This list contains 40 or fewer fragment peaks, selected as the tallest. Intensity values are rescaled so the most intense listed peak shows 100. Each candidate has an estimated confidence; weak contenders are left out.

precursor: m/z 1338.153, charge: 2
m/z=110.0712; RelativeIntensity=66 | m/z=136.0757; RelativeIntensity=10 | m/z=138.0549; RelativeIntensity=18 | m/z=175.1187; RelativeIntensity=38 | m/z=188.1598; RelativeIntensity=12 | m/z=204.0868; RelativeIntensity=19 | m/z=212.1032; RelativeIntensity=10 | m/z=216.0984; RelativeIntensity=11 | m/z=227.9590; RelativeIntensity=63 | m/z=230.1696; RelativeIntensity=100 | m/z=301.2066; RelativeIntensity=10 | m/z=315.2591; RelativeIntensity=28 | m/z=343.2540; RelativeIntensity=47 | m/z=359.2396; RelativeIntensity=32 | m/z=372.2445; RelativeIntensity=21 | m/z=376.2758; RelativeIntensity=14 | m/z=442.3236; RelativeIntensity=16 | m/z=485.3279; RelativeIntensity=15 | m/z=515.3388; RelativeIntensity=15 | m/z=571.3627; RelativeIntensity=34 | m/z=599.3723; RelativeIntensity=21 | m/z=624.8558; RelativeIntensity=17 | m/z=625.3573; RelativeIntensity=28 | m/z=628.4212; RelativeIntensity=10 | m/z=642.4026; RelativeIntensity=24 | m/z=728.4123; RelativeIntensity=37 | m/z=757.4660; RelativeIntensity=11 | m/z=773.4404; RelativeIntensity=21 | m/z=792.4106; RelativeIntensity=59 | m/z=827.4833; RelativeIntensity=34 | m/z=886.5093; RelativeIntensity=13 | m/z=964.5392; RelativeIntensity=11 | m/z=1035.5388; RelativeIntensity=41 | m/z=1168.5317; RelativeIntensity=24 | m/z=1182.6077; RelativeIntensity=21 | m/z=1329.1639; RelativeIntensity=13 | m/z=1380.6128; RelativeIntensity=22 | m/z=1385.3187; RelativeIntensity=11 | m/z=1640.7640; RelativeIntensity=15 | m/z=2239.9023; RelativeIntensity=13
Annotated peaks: {"y1+ +R": 175.1187, "y8+": 792.4106, "y12+": 1168.5317, "y14+ +PD": 1380.6128, "y16+ +FL": 1640.7640, "b1+ +[TMT6plex]-L": 343.2540, "b2+ +V": 442.3236, "b3+ +E": 571.3627, "b4+ +A": 642.4026, "b5+ +M": 773.4404, "b7+ +FD": 1035.5388, "b8+ +F": 1182.6077, "a1+": 315.2591, "imm H": 110.0712, "whole tag": 230.1696}
Hits:
#1 [TMT6plex]-LVEAMFDFLPDSSSDAPTPHGGR [very strong]
Formula: C115[13C]4H180N29[15N]O38S
Explained intensity: 54%
Cleavages seen: 11 of 22
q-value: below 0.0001
Order taken from the database: F6-D7, P10-D11, S12-D15, A16-G22

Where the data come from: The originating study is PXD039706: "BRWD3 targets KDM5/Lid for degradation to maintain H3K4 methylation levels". Organism(s): Drosophila melanogaster. Conditions of this sample: material: embryos; time: 18-24 h after egg laying; extract: anti-HA immunoprecipitation; mixed conditions: BRWD3-HA IP and Oregon-R control IP, 3 replicates each. Cleaved with trypsin. Mass spectrometer Orbitrap Fusion, fragmentation HCD.